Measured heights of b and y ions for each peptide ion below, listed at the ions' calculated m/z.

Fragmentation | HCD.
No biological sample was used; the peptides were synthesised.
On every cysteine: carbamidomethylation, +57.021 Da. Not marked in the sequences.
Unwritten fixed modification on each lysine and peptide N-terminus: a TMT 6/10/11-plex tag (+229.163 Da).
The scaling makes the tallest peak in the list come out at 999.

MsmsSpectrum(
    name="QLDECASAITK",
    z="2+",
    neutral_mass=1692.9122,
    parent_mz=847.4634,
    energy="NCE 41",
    mz=[358.229, 376.276, 471.313, 477.323, 586.340, 590.407, 661.445, 715.382, 748.477, 819.514, 875.413, 946.450, 979.544, 1033.482, 1104.519, 1108.587, 1217.603, 1223.614, 1318.651, 1336.698],
    i=[999, 589, 290, 709, 979, 290, 220, 370, 280, 160, 280, 240, 110, 360, 300, 150, 200, 90, 30, 110],
    ion=["b1", "y1", "b2", "y2", "b3", "y3", "y4", "b4", "y5", "y6", "b5", "b6", "y7", "b7", "b8", "y8", "b9", "y9", "b10", "y10"]
)

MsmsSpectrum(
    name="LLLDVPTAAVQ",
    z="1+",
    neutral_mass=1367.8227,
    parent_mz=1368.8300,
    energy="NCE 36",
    mz=[343.254, 456.338, 569.422, 684.449, 783.518, 880.570, 981.618, 1052.655, 1123.692],
    i=[170, 180, 90, 999, 150, 20, 20, 20, 20],
    ion=["b1", "b2", "b3", "b4", "b5", "b6", "b7", "b8", "b9"]
)

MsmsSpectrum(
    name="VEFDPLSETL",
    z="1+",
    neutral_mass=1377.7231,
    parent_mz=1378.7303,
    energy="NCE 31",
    mz=[233.150, 329.239, 458.281, 605.350, 659.361, 720.377, 817.429, 930.513, 1017.545, 1146.588],
    i=[20, 150, 220, 110, 60, 999, 40, 60, 20, 30],
    ion=["y2", "b1", "b2", "b3", "y6", "b4", "b5", "b6", "b7", "b8"]
)

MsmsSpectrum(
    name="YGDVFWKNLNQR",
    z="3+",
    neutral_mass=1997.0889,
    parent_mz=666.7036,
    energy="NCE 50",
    mz=[175.119, 209.114, 303.178, 393.234, 417.220, 450.255, 530.305, 565.282, 644.347, 664.350, 811.419, 997.498, 1187.685],
    i=[260, 30, 60, 110, 50, 80, 50, 999, 50, 210, 140, 20, 10],
    ion=["y1", "y3(2+)", "y2", "b1", "y3", "b2", "y4", "b3", "y5", "b4", "b5", "b6", "y7"]
)

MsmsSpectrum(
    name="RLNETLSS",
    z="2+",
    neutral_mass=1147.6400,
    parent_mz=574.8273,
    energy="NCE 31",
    mz=[106.050, 193.082, 371.724, 386.271, 422.248, 478.790, 522.306, 742.441, 843.489, 956.573, 1043.605],
    i=[70, 370, 310, 70, 609, 929, 999, 90, 320, 290, 60],
    ion=["y1", "y2", "b4(2+)", "b1", "b5(2+)", "b6(2+)", "b7(2+)", "b4", "b5", "b6", "b7"]
)

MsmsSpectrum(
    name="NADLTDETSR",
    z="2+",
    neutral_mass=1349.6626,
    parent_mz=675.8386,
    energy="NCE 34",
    mz=[175.119, 262.151, 344.213, 363.199, 415.250, 492.241, 530.277, 607.268, 708.316, 744.409, 821.400, 859.436, 936.427, 988.478, 1007.464, 1089.526, 1176.558],
    i=[360, 70, 250, 350, 120, 999, 909, 30, 80, 200, 699, 869, 140, 340, 170, 90, 140],
    ion=["y1", "y2", "b1", "y3", "b2", "y4", "b3", "y5", "y6", "b5", "y7", "b6", "y8", "b7", "y9", "b8", "b9"]
)